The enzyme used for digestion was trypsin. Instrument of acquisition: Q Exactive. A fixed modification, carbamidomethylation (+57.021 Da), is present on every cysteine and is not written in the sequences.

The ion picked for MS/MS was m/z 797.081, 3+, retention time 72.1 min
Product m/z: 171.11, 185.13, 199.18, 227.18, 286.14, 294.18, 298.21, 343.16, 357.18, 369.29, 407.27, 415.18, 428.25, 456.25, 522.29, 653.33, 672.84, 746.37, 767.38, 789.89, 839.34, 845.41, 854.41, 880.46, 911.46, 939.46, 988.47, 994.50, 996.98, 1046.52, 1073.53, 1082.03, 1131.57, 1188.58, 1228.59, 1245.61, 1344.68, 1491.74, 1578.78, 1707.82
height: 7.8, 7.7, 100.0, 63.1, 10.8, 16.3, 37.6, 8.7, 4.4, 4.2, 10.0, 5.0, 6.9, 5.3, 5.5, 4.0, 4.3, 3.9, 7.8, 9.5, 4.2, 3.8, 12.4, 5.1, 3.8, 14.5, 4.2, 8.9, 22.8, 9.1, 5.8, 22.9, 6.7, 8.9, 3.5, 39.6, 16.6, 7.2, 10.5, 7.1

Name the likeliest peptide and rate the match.
IIAVDGIESFVGGHNLNMDLFK - firm

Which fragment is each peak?
294.18 y2; 407.27 y3; 522.29 y4; 653.33 y5; 767.38 y6; 880.46 y7; 994.50 y8; 1131.57 y9; 1188.58 y10; 1245.61 y11; 1344.68 y12; 672.84 y12^2; 1491.74 y13; 746.37 y13^2; 1578.78 y14; 789.89 y14^2; 1707.82 y15; 854.41 y15^2; 939.46 y17^2; 996.98 y18^2; 1046.52 y19^2; 1082.03 y20^2; 227.18 b2; 298.21 b3; 1228.59 y11-17; 845.41 y15-18^2; 988.47 y18-17^2; 199.18 a2; 171.11 AV internal; 185.13 IA internal; 286.14 AVD internal; 343.16 AVDG internal; 415.18 DGIE internal

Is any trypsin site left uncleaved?
No missed sites.

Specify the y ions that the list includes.
y2, y3, y4, y5, y6, y7, y8, y9, y10, y11, y12, y13, y14, y15, y17, y18, y19 and y20.

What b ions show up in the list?
b2 and b3.

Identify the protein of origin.
Phospholipase (GPY51_04505, A0A6L9JGH1), residues 192 to 213.